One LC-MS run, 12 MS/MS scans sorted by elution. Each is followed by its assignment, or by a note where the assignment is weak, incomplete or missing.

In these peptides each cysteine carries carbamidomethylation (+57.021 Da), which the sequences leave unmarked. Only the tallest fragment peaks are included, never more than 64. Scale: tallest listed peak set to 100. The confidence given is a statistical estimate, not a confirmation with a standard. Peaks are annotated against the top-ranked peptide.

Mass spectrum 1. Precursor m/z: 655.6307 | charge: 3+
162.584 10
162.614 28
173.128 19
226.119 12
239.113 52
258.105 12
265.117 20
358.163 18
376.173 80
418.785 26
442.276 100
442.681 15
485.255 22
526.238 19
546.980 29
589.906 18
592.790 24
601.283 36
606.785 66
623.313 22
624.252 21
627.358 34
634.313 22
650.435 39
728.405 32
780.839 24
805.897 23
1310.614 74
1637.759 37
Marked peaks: internal PQ at 226.119 | b2+ at 239.113 | b3-H2O+ at 358.163 | b3+ at 376.173 | y4+ at 442.276 | y10++ at 485.255 | b5+ at 601.283 | y6+ at 627.358 | y7+ at 728.405
Peptide call: THHPQPMS[+79.9663]PGSTGQPLGR
Certainty: 85%
Close rivals: none
Mods: phosphorylation on S8

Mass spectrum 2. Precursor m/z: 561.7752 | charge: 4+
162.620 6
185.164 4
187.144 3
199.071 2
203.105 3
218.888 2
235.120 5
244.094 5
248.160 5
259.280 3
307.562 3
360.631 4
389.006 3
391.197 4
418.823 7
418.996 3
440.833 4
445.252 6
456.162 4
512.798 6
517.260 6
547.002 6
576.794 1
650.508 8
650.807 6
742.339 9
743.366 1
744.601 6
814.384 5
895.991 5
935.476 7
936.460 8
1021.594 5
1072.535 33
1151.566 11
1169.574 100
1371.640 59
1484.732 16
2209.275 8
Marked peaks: internal PH at 235.120 | b2+ at 244.094 | y2+ at 248.160 | y11++ at 650.807 | b7-H2O+ at 742.339 | y8+ at 935.476 | y9+ at 1072.535 | y10-H2O+ at 1151.566 | y10+ at 1169.574 | y12+ at 1371.640 | y13+ at 1484.732
Peptide call: DQKTEGTLAMPHSEDLDKTK
Certainty: 90%
Close rivals: none
Mods: none

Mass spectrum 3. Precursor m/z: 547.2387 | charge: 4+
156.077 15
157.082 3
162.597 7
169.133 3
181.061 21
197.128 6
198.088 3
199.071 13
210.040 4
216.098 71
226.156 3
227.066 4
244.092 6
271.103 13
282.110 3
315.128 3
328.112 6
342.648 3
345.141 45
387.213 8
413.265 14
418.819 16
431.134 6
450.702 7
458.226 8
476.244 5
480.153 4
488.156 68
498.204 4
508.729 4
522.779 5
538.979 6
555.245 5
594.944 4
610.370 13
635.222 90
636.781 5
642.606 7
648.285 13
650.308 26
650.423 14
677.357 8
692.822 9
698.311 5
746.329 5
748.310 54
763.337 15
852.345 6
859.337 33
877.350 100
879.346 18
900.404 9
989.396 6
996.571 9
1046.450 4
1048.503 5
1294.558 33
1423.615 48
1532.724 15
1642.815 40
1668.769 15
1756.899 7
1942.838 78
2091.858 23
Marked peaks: a2+ at 216.098 | b2-NH3+ at 227.066 | b2+ at 244.092 | b5++ at 328.112 | y7++ at 450.702 | y14+++ at 594.944 | y15+++ at 648.285 | y11++ at 692.822 | y6+ at 763.337 | y7+ at 900.404 | y13+ at 1668.769 | y15+ at 1942.838
Peptide call: DQCNHFLSHFHDNNCLK
Certainty: 90%
Close rivals: none
Mods: only the fixed ones

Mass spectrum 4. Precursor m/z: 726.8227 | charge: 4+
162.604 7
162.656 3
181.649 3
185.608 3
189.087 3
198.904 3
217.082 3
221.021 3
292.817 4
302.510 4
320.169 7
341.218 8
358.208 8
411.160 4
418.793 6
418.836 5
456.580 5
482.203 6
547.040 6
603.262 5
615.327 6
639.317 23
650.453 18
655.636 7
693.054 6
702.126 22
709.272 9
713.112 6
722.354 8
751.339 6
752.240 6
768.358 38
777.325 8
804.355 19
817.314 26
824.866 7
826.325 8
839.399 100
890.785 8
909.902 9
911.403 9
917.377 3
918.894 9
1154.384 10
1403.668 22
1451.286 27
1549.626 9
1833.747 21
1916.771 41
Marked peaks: internal ST at 189.087 | internal SE at 217.082 | b2+ at 320.169 | y3+ at 358.208 | internal EGSH at 411.160 | b10-H3PO4++ at 603.262 | y6+ at 639.317 | b11++ at 709.272 | y7-NH3+ at 751.339 | y7+ at 768.358 | b13-H3PO4++ at 777.325 | b13-H2O++ at 817.314 | b13++ at 826.325 | y8+ at 839.399 | b15-H2O++ at 917.377 | b15-H2O+ at 1833.747
Peptide call: YRPS[+79.9663]SEHHNDNFSLSTIAEGSHPNK
Certainty: 45%
Close rivals: YRPSS[+79.9663]EHHNDNFSLSTIAEGSHPNK (confidence 40%)
Too few site-determining ions to place the modification firmly.

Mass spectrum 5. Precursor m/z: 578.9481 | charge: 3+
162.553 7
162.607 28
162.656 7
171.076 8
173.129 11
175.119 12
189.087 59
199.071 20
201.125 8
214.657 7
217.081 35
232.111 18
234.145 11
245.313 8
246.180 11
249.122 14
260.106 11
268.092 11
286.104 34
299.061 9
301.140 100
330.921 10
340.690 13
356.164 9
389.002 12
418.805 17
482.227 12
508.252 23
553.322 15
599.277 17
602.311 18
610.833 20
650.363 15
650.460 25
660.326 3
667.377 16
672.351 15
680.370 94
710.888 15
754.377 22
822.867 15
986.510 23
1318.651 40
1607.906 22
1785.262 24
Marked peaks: internal SL-CO at 173.129 | a2+ at 189.087 | b2-H2O+ at 199.071 | internal SL at 201.125 | b2+ at 217.081 | y2+ at 246.180 | b3-H2O+ at 286.104 | y6++ at 340.690 | y10-H3PO4++ at 553.322 | y10++ at 602.311 | y11-H3PO4++ at 610.833 | y12-H3PO4++ at 667.377 | y6+ at 680.370 | y13-H3PO4++ at 710.888 | y11+ at 1318.651
Peptide call: DTSLDTKLT[+79.9663]PEAHVK
Certainty: 55%
Close rivals: DTSLDT[+79.9663]KLTPEAHVK (confidence 30%)
Too few site-determining ions to place the modification firmly.

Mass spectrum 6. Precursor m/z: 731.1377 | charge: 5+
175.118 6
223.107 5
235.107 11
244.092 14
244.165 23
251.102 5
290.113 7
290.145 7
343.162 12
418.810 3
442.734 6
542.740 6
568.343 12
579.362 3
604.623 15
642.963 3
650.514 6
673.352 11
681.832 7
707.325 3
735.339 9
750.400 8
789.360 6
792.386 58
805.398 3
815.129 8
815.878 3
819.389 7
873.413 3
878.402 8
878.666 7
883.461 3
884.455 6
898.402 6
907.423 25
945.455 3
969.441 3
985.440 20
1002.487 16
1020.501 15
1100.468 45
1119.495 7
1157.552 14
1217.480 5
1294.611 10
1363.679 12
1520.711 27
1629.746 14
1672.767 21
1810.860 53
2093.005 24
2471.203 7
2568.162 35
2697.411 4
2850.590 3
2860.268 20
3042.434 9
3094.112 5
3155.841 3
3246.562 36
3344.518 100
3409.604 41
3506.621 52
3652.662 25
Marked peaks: y1+ at 175.118 | internal SY-CO at 223.107 | internal SY at 251.102 | b3-H2O+ at 290.113 | y2+ at 290.145 | b10++ at 542.740 | y6+ at 792.386 | y7+ at 907.423 | y8-H2O+ at 1002.487 | y8+ at 1020.501 | y9+ at 1157.552 | y10+ at 1294.611 | y12+ at 1520.711 | y28++ at 1672.767 | y21+ at 2568.162 | b25+ at 2860.268 | y25+ at 3042.434 | y28-H3PO4+ at 3246.562 | y28+ at 3344.518 | y29-H3PO4+ at 3409.604
Peptide call: GSYSSQHSHLGSELRPLQS[+79.9663]PEHHIDPIYEDR
Certainty: 75%
Close rivals: GSYSSQHSHLGS[+79.9663]ELRPLQSPEHHIDPIYEDR (confidence 10%)
Too few site-determining ions to place the modification firmly.

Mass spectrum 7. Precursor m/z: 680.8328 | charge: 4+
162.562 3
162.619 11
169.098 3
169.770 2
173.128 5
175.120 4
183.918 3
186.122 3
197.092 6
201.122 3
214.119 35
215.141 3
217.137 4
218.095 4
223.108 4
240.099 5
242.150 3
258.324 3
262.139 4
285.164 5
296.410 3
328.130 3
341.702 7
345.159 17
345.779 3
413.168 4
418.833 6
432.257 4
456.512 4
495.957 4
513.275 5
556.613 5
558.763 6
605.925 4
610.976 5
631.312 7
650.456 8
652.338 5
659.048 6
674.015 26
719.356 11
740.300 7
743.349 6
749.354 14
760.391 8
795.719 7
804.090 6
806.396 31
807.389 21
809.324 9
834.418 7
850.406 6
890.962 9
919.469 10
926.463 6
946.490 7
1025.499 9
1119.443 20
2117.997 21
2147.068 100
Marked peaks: y1+ at 175.120 | a2+ at 186.122 | b2-NH3+ at 197.092 | b2+ at 214.119 | y4++ at 285.164 | b3-NH3+ at 328.130 | y5++ at 341.702 | b3+ at 345.159 | y3+ at 432.257 | y8++ at 513.275 | b20+++ at 806.396 | y14-H3PO4++ at 834.418 | y15-H3PO4++ at 890.962 | y7+ at 926.463 | y17-NH3+ at 2117.997
Peptide call: VNMLQQQLS[+79.9663]QEKSTVEDIHKER
Certainty: 45%
Close rivals: VNMLQQQLSQEKS[+79.9663]TVEDIHKER (confidence 40%); VNMLQQQLSQEKST[+79.9663]VEDIHKER (confidence 15%)
Too few site-determining ions to place the modification firmly.

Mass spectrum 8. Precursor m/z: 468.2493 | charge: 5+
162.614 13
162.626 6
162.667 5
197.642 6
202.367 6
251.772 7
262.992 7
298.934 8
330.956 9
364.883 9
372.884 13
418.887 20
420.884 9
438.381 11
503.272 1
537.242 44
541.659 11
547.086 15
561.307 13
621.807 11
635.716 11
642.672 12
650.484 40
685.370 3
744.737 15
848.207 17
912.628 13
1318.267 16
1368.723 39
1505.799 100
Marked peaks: b5+ at 537.242 | y12+ at 1368.723 | y13+ at 1505.799
Peptide call: HGEVNPVVHFFRSLGSSSRPK
Certainty: 60%
Close rivals: none

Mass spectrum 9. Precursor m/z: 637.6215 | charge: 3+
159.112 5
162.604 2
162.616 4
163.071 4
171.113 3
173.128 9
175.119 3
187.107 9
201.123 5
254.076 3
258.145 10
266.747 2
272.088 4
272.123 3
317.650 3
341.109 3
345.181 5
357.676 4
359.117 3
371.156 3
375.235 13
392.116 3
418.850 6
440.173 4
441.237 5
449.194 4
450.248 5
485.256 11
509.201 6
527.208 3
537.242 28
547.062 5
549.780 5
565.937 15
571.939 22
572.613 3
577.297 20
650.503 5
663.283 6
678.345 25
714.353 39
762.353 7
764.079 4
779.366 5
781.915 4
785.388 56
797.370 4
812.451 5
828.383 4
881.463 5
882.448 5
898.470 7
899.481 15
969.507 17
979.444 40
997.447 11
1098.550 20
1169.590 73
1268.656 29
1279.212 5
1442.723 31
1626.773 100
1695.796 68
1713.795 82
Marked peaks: a2+ at 159.112 | internal VA at 171.113 | internal SL-CO at 173.128 | y1+ at 175.119 | b2+ at 187.107 | internal SL at 201.123 | internal SVA at 258.145 | internal AEA at 272.123 | y6++ at 357.676 | b4-H3PO4+ at 371.156 | y3+ at 375.235 | y9++ at 485.256 | y10++ at 549.780 | y5+ at 577.297 | y13++ at 678.345 | y6+ at 714.353 | y7+ at 785.388 | y8+ at 898.470 | y9+ at 969.507 | y10+ at 1098.550 | y11+ at 1169.590 | y12+ at 1268.656 | y14+ at 1442.723 | y16-H3PO4+ at 1626.773 | y17-H3PO4+ at 1713.795
Peptide call: VSS[+79.9663]DSSVAEALAHSDSLR
Certainty: 90%
Close rivals: VS[+79.9663]SDSSVAEALAHSDSLR (confidence 5%)
Too few site-determining ions to place the modification firmly.
Mods: phosphorylation on S3

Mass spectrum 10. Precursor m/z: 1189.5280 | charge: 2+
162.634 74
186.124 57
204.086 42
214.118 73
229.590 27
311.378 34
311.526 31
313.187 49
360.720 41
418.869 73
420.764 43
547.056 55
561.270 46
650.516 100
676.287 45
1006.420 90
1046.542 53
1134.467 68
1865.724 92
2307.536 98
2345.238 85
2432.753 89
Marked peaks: a2+ at 186.124 | b2+ at 214.118 | b3+ at 313.187 | y5+ at 561.270 | y9+ at 1006.420 | y10+ at 1134.467
Peptide call: NVVQMTAEELEQTNDDNSQGR
Certainty: 90%
Close rivals: none
Mods: none

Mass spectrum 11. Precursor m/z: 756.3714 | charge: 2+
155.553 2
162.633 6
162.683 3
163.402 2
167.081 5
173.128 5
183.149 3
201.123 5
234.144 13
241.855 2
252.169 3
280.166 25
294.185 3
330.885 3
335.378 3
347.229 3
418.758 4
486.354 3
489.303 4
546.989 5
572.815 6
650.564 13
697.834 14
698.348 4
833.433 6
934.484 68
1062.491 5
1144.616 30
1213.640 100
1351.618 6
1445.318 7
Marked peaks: a2+ at 173.128 | b2+ at 201.123 | y2+ at 234.144 | y3+ at 347.229 | y5+ at 489.303 | y11++ at 572.815 | y8+ at 833.433 | y9+ at 934.484 | y11+ at 1144.616 | y12-H3PO4+ at 1213.640
Peptide call: SLS[+79.9663]PITNTEAAISK
Certainty: 99%
Close rivals: none
Mods: phosphorylation on S3

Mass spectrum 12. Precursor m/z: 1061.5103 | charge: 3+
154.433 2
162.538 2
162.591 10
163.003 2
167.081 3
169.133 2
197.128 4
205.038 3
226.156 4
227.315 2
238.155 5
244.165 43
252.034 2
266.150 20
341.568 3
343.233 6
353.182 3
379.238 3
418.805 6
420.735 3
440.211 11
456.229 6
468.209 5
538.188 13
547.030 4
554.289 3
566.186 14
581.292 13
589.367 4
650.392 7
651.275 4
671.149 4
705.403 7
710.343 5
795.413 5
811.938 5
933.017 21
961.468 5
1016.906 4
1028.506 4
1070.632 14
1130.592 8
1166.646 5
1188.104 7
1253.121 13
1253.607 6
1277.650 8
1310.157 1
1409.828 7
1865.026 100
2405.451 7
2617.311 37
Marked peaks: internal PV-CO at 169.133 | internal PV at 197.128 | y2-H2O+ at 226.156 | y2+ at 244.165 | y3+ at 343.233 | b5-H3PO4+ at 468.209 | a5+ at 538.188 | b5+ at 566.186 | b6-H3PO4+ at 581.292 | y5+ at 589.367 | y13++ at 705.403 | b7-H3PO4+ at 710.343 | y17++ at 933.017 | y10+ at 1070.632 | y20++ at 1130.592 | y21++ at 1188.104 | y13+ at 1409.828 | y17+ at 1865.026 | y23+ at 2617.311
Peptide call: SDS[+79.9663]PVIEDFTM[+15.9949]PPFNPNKPVGLDFVVPK
Certainty: 60%
Close rivals: S[+79.9663]DSPVIEDFTM[+15.9949]PPFNPNKPVGLDFVVPK (confidence 30%)
Too few site-determining ions to place the modification firmly.

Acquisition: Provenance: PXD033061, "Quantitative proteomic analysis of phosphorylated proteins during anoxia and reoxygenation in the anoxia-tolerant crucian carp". The sample was obtained from Carassius carassius. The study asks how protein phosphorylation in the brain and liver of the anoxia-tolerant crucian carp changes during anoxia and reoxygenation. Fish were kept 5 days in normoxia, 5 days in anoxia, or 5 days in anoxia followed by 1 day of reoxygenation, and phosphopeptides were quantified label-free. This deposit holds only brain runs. Conditions of this sample: material: brain; extract: phosphopeptides (TiO2 enrichment). The digestion used trypsin. Acquisition was done on Q Exactive.